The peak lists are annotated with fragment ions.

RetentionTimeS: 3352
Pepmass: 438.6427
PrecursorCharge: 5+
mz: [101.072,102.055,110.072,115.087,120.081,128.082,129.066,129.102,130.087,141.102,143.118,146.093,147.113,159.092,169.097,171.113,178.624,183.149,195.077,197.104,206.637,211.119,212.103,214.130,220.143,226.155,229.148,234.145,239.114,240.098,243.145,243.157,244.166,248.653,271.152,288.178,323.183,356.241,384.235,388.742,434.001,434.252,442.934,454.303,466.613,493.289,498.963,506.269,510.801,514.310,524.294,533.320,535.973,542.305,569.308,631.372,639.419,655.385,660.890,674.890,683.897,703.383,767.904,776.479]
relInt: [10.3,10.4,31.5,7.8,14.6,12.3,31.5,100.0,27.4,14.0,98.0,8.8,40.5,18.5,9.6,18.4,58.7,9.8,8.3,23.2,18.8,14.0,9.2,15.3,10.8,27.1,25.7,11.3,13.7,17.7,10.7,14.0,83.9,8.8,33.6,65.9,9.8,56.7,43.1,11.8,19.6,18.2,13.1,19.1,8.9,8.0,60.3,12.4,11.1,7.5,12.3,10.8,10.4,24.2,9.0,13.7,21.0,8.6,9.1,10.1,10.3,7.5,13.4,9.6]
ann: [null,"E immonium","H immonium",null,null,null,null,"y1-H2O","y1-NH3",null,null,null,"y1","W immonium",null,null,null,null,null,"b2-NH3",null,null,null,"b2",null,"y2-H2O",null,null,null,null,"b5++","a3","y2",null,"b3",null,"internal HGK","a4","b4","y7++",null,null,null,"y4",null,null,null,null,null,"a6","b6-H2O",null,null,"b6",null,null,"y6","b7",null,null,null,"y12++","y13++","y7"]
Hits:
* GRGITGIEDKEAWHGKPLPK, 0.99
Molecular formula: C98H157N29O28
Matched intensity: 48%
Cleavages seen: 12 of 19
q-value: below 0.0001
Organism: Mus musculus
Neutral mass: 2188.177 Da
Order not fixed by the main ion series: G1-R2, D9-W13, G15-K16, P17-L18

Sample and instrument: The sample analysed here came from Mus musculus. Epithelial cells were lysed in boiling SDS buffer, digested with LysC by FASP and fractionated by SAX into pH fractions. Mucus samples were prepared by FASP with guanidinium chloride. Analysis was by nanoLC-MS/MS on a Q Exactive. The sample: fraction: SAX fraction pH 11. Fragmentation by HCD.